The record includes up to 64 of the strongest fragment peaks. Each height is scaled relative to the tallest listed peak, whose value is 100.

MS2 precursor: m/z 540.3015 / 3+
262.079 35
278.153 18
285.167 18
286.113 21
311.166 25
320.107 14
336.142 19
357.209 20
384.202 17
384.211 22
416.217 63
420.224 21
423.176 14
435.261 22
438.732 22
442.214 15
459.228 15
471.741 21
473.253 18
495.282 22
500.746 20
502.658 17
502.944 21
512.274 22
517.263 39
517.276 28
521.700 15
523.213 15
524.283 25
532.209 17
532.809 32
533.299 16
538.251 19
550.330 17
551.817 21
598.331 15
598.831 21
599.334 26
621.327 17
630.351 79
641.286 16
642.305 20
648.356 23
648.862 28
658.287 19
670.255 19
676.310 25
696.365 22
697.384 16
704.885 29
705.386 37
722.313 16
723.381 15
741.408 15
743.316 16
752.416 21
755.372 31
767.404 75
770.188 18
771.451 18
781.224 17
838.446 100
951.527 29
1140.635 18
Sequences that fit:
1. IPNVMLLAHLTPGSR (99%)
Mods: none
Theoretical neutral mass: 1617.9025 Da
Explained intensity: 39%
Backbone bonds with an ion: 9 of 14
Observed mass: 1617.883 Da
Order not shown by the fragments: I1-P2, N3-V4, P12-R15
Ion assignments: 416.217 is y4+, 517.276 is y5+, 630.351 is y6+, 767.404 is y7+, 384.211 is y7++, 838.446 is y8+, 951.527 is y9+, 532.809 is y10++, 598.331 is y11++, 704.885 is y13++, 495.282 is b9++, 551.817 is b10++, 696.365 is y13-NH3++, 598.831 is y11++ 13C, 599.334 is y11++ 13C2, 705.386 is y13++ 13C

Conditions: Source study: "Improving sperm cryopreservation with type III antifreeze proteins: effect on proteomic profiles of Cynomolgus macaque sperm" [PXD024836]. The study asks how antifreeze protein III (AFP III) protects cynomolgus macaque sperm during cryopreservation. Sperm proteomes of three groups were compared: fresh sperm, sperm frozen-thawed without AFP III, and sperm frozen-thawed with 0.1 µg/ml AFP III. Conditions of this sample: organism: Macaca fascicularis; material: sperm. Cleavage enzyme: trypsin. Analysis was carried out on timsTOF Pro.